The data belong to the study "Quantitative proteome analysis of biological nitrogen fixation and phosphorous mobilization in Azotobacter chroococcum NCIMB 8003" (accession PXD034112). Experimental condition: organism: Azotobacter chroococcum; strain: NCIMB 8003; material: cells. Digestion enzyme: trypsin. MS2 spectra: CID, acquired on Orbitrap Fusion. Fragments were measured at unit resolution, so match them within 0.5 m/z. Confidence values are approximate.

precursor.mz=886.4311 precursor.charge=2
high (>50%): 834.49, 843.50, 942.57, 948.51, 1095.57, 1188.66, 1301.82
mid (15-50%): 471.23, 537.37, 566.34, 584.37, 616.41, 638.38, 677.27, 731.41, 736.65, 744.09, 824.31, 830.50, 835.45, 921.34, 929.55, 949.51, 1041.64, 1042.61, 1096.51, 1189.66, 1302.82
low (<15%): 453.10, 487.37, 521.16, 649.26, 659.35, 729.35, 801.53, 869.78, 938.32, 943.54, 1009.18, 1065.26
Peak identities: b4+ (521.16) | y5+ (537.37) | y6+ (638.38) | a6+ (649.26) | b6-H2O+ (659.35) | b6+ (677.27) | b7+ (824.31) | y8+ (834.49) | y8+ isotope (835.45) | b8-NH3+ (921.34) | b8+ (938.32) | y9+ (948.51) | y9+ isotope (949.51) | y10+ (1095.57) | y10+ isotope (1096.51)
Call: FEEDGVFNPVTGSAFR
Certainty: 0.90
Also possible: n/a
Formula: C80H114N20O26; Calculated mass: 1770.8213 Da; Precursor error: +14.9 ppm; Cleavages seen: 6 of 15; Neutral mass: 1770.848 Da